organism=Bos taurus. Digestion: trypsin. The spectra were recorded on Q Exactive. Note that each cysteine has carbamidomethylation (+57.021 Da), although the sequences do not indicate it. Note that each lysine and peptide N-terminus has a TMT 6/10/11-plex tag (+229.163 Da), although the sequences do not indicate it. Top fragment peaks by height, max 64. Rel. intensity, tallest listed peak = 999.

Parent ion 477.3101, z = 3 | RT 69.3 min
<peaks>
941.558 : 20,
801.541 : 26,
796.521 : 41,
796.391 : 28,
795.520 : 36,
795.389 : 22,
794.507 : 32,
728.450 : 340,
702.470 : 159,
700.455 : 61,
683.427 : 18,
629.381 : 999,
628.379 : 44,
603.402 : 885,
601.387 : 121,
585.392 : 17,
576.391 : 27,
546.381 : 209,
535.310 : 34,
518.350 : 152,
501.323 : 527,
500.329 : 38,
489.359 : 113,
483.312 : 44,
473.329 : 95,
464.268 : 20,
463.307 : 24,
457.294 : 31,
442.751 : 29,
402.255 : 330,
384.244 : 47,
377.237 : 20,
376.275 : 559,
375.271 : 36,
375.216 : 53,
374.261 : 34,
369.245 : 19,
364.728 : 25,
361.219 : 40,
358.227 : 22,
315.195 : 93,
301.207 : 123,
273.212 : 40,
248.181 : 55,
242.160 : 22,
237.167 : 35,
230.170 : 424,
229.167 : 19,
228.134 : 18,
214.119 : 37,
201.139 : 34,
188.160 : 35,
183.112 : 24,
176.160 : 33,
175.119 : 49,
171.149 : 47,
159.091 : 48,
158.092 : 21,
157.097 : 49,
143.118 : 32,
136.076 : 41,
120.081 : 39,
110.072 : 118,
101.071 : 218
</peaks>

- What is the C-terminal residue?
  That is lysine (K).

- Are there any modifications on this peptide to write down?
  None to report.

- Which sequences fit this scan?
  ATVQVVGGLK
Probability correct: 0.99
Also possible: -

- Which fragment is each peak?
  376.275 -> y1; 489.359 -> y2; 546.381 -> y3; 603.402 -> y4; 702.470 -> y5; 801.541 -> y6; 301.207 -> b1; 402.255 -> b2; 501.323 -> b3; 629.381 -> b4; 728.450 -> b5; 941.558 -> b8; 585.392 -> y4-H2O; 384.244 -> b2-H2O; 483.312 -> b3-H2O; 273.212 -> a1; 374.261 -> a2; 473.329 -> a3; 601.387 -> a4; 700.455 -> a5; 157.097 -> int VG; 214.119 -> int VGG; 228.134 -> int VQ; 101.071 -> Imm-Q; 230.170 -> tag ion

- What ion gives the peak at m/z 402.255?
  The peak at m/z 402.255 is b2: the first 2 residues (AT), charge 1+.

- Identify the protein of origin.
  Kininogen-2 (KNG2, P01045), residues 304 to 313.